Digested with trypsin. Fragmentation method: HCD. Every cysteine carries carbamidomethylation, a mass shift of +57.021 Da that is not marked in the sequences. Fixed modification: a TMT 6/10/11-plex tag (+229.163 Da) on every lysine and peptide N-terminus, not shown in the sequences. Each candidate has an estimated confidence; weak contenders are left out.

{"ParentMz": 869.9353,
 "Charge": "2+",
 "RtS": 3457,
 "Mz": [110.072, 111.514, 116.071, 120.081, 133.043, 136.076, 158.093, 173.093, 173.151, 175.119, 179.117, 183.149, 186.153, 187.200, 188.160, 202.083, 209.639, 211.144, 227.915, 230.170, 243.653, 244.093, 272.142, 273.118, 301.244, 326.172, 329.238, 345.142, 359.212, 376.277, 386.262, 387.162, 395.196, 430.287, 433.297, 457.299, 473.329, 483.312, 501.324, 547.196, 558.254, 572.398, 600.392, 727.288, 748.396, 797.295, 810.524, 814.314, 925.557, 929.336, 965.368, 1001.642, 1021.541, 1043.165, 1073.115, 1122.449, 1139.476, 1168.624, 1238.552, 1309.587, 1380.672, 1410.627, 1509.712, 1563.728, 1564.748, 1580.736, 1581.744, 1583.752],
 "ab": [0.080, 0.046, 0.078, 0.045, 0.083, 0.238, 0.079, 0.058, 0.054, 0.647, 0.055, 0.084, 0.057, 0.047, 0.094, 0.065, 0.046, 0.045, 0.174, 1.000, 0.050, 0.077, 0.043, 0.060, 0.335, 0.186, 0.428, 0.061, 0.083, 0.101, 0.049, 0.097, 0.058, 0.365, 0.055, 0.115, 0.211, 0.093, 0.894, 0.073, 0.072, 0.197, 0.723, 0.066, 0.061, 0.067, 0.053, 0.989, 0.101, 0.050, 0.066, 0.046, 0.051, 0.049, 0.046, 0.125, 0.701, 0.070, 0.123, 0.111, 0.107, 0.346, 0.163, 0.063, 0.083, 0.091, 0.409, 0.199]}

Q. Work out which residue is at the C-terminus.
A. Arginine, symbol R.

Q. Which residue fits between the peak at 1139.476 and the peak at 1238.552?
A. The residue matching the gap of 99.076 is valine (V), residue mass 99.068.

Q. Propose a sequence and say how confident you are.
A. VTAVPLDSYCNDR (99%)

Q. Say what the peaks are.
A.
m/z 133.043: imm. C(cam)
m/z 136.076: imm. Y
m/z 158.093: y1-17
m/z 173.093: internal TA
m/z 175.119: y1
m/z 183.149: internal PL-28
m/z 211.144: internal PL
m/z 230.170: tag ion
m/z 273.118: y2-17
m/z 301.244: a1
m/z 326.172: internal PLD
m/z 329.238: b1
m/z 387.162: y3-17
m/z 430.287: b2
m/z 473.329: a3
m/z 483.312: b3-18
m/z 501.324: b3
m/z 547.196: y4-17
m/z 572.398: a4
m/z 600.392: b4
m/z 727.288: y5
m/z 797.295: y6-17
m/z 810.524: b6
m/z 814.314: y6
m/z 925.557: b7
m/z 929.336: y7
m/z 1122.449: y9-17
m/z 1139.476: y9
m/z 1238.552: y10
m/z 1309.587: y11
m/z 1410.627: y12
m/z 1564.748: b12

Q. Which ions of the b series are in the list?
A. b1, b2, b3, b4, b6, b7 and b12.

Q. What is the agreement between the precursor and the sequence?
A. The m/z should be 869.9352 in theory, so the error is +0.1 ppm.